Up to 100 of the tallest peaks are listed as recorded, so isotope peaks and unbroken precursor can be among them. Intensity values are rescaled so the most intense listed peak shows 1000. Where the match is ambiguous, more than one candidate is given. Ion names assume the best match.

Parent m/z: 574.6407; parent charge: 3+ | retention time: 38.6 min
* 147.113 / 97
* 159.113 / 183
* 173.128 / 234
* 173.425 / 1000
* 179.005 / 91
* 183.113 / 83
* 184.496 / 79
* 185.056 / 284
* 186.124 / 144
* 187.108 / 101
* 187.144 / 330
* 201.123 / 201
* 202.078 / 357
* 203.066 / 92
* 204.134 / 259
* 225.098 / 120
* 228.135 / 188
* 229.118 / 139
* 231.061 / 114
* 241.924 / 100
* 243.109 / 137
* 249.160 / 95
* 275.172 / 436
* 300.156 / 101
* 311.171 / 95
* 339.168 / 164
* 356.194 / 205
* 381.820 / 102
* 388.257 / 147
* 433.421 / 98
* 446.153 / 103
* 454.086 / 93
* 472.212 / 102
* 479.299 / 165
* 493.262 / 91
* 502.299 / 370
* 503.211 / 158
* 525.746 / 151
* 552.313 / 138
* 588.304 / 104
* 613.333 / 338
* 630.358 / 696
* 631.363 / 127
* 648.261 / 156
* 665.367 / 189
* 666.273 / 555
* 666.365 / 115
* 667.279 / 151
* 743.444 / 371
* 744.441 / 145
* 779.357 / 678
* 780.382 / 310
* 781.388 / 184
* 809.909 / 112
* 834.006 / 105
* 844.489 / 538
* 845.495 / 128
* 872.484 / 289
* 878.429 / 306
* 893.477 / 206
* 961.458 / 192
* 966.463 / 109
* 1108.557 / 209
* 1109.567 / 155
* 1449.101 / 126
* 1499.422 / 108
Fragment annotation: 147.113 (y1) | 173.128 (int VT-28) | 183.113 (int VT-18) | 186.124 (y2-18) | 187.108 (y2-17) | 201.123 (int VT) | 203.066 (a2) | 204.134 (y2) | 228.135 (int NI) | 231.061 (b2) | 243.109 (int QN) | 275.172 (y3) | 356.194 (int LQN) | 388.257 (y4) | 502.299 (y5) | 503.211 (b5) | 613.333 (y6-17) | 630.358 (y6) | 631.363 (y6 isotope) | 648.261 (b6-18) | 666.273 (b6) | 667.279 (b6 isotope) | 743.444 (y7) | 744.441 (y7 isotope) | 779.357 (b7) | 844.489 (y8) | 845.495 (y8 isotope) | 878.429 (b8) | 961.458 (b9-18)
Rank 1: DDSGKYIVTLQNIAGK (99%)
Modified residues: none
Chemical formula: C75H124N20O26
Calculated mass: 1720.8996 Da
Mass error: +0.4 ppm
Cleavages seen: 12 of 15
Order taken from the database: S3-K5

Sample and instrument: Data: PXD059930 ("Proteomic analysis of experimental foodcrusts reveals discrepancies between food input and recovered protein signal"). Protease for the digest: trypsin. The mass spectrometer used was Orbitrap Fusion, with HCD as the fragmentation method.